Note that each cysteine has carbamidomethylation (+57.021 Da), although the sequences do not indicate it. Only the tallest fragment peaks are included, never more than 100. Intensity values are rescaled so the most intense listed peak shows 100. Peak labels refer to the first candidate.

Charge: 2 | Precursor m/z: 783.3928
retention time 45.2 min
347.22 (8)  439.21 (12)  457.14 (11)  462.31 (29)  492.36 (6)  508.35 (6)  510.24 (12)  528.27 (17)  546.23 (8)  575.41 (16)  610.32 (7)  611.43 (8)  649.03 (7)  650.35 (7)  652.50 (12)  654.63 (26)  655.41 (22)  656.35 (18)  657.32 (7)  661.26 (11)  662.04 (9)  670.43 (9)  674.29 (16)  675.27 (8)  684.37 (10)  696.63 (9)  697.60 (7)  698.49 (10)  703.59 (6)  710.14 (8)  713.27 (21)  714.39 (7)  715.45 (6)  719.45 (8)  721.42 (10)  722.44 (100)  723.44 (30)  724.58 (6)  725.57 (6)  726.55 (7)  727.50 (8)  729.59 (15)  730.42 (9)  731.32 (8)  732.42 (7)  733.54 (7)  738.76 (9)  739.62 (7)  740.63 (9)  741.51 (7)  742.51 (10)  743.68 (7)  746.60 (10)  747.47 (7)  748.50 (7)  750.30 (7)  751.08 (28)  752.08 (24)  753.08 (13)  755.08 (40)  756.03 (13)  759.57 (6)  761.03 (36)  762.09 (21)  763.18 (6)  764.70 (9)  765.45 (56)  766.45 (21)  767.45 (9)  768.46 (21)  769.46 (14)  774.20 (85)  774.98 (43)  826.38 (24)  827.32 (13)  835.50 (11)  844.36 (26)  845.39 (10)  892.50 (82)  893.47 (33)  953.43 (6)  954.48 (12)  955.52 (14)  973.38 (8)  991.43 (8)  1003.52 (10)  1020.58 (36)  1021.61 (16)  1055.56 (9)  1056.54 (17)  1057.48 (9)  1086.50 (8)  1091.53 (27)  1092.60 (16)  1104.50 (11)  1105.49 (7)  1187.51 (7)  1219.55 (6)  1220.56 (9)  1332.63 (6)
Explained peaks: y3+ 347.22, y4+ 462.31, y5+ 575.41, y6+ 722.44, y7+ 835.50, y8+ 892.50, y9+ 1020.58, y10+ 1091.53, y11+ 1220.56, b5+ 546.23, b6+ 674.29, b8+ 844.36, b9+ 991.43, b10+ 1104.50, b11+ 1219.55, b12+ 1332.63, y9-NH3+ 1003.52, b4-H2O+ 457.14, b5-H2O+ 528.27, b7-H2O+ 713.27, b8-H2O+ 826.38, b9-H2O+ 973.38, b10-H2O+ 1086.50, p-H2O++ 774.20, b6+ isotope 675.27, y6+ isotope 723.44, b8+ isotope 845.39, y8+ isotope 893.47, y9+ isotope 1021.61, y10+ isotope 1092.60, b10+ isotope 1105.49
Putative peptide: EDTEAQGIFIDLSK
Estimated probability: 99%
Next best: n/a
Chemical formula: C68H108N16O26 | Intensity explained: 45% | Bonds covered: 10 of 13 | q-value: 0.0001 | Observed mass: 1564.771 Da

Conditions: Sample details: run type: standard; material: synthetic tryptic peptide pool. Fragmentation: CID; instrument: Orbitrap Fusion ETD. Fragment tolerance: 0.5 m/z. No biological sample was used; the peptides were synthesised.